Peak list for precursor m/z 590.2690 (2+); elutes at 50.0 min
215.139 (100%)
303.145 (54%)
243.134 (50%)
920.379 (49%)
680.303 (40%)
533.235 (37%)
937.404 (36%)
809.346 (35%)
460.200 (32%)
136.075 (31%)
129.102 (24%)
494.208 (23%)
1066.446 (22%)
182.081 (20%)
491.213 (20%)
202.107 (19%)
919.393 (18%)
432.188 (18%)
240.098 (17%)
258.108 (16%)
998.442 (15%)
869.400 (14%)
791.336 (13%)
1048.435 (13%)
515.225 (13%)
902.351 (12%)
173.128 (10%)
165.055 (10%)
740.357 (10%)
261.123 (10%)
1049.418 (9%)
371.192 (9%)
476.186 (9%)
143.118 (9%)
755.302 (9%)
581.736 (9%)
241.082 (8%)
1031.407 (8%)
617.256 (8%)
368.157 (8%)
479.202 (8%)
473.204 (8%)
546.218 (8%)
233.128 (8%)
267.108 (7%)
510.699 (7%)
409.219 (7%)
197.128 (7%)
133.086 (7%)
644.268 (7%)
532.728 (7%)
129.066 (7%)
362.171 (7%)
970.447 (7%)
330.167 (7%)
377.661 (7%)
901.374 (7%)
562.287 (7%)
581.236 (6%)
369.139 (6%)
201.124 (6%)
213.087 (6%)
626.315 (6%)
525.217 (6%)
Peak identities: 303.15 y2 +HF, 432.19 y3 +E, 533.24 y4 +T, 680.30 y5 +F, 809.35 y6 +E, 937.40 y7 +Q, 1066.45 y8 +E, 243.13 b2 +LE, 371.19 b3 +Q, 515.23 y4-H2O, 791.34 y6-H2O, 919.39 y7-H2O, 920.38 y7-NH3, 460.20 y7-H2O++, 1048.44 y8-H2O, 1049.42 y8-NH3, 525.22 y8-NH3++, 215.14 a2, 240.10 EQ-H2O internal, 258.11 EQ internal, 267.11 EH internal, 368.16 TEH internal
Top hit: LEQEFTEHF, probability 0.99
Calculated mass: 1178.5244 Da
Error: -0.8 ppm
Cleavages seen: 7 of 8
Protein: Disks large homolog 1 (DLG1, Q12959)
Location: 860-868
Organism: Homo sapiens
Measured neutral mass: 1178.523 Da

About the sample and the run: The sample analysed here came from Homo sapiens. Enzyme field: none; sample not digested. Instrument and fragmentation method: Q Exactive, HCD.